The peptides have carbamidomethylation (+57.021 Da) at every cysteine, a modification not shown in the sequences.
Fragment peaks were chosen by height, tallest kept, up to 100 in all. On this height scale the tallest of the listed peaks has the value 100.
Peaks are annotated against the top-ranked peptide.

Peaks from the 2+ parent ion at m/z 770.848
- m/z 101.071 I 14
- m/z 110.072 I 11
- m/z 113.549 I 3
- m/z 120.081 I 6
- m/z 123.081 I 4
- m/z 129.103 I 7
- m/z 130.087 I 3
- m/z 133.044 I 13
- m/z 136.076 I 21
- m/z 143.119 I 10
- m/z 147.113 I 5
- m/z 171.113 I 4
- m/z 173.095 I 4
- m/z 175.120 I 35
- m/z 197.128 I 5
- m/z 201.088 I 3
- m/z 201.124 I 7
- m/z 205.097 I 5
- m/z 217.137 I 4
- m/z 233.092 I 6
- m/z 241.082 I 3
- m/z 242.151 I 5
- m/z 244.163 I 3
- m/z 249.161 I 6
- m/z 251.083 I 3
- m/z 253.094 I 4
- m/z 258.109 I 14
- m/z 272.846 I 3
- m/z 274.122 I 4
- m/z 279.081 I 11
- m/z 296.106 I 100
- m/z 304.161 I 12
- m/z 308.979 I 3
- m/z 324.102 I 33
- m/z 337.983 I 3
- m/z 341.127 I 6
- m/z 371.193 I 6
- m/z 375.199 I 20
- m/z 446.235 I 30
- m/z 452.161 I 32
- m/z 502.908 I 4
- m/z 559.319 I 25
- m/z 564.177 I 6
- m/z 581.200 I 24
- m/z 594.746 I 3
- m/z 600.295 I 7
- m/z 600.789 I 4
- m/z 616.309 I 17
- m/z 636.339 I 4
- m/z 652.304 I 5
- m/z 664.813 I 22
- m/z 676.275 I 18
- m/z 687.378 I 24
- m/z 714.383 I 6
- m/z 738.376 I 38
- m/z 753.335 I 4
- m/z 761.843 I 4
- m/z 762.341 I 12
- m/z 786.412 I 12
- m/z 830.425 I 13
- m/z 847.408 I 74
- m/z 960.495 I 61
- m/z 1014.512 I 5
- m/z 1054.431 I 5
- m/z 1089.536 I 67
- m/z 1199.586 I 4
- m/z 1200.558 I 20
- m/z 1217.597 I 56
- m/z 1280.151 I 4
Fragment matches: Q immonium = 101.071, a1 = 133.044, Y immonium = 136.076, y1 = 175.120, int AE = 201.088, int QL = 242.151, int QE = 258.109, int LC = 274.122, a2 = 296.106, y2 = 304.161, b2 = 324.102, int QEL = 371.193, y3 = 375.199, y4 = 446.235, b3 = 452.161, y5 = 559.319, b4-NH3 = 564.177, b4 = 581.200, y10-H2O(2+) = 600.295, y10-NH3(2+) = 600.789, b5-H2O = 676.275, y6 = 687.378, p-H2O(2+) = 761.843, p-NH3(2+) = 762.341, y7 = 847.408, y8 = 960.495, y9 = 1089.536, y10-H2O = 1199.586, y10-NH3 = 1200.558, y10 = 1217.597
ID: CYQELCQLAAER - 99%
Theoretical neutral mass: 1539.6810 Da; Matched intensity: 73%; Backbone bonds with an ion: 10 of 11; Order not fixed by the main ion series: C1-Y2

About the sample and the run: The sample material stems from Homo sapiens. The sample: method: Q Exactive, LC-MS/MS. Tandem mass spectra were obtained by HCD.